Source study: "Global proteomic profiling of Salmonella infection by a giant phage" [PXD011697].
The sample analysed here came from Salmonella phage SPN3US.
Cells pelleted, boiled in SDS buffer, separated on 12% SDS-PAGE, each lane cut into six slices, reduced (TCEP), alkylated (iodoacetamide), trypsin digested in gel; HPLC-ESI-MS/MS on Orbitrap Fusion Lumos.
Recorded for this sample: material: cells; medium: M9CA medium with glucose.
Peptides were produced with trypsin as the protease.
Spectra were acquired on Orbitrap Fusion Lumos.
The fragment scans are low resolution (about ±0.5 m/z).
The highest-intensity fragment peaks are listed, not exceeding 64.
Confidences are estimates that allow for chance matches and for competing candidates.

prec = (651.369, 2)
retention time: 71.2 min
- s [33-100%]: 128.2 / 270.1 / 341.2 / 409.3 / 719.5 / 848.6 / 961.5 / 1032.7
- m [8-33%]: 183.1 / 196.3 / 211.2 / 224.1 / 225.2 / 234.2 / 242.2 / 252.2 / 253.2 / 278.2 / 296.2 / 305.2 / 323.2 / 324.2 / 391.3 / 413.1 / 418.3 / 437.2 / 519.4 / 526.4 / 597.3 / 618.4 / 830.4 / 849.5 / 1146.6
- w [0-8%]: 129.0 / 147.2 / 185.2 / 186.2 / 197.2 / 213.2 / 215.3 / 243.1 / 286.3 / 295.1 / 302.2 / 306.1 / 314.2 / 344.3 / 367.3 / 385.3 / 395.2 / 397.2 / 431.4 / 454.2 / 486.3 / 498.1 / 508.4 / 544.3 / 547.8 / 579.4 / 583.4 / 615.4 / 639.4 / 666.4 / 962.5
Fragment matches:
ion	m/z
y1	147.2
y2	234.2
y3	305.2
y4	418.3
y5	519.4
y6	618.4
y7	719.5
y8	848.6
y9	961.5
y10	1032.7
y11	1146.6
b2	270.1
b3	341.2
b4	454.2
b5	583.4
y8-H2O	830.4
b2-H2O	252.2
b3-H2O	323.2
b4-NH3	437.2
b6-H2O	666.4
a1	128.2
a2	242.2
y8 isotope	849.5
y9 isotope	962.5
Rank 1: (ac)-INALETVTIASK 50%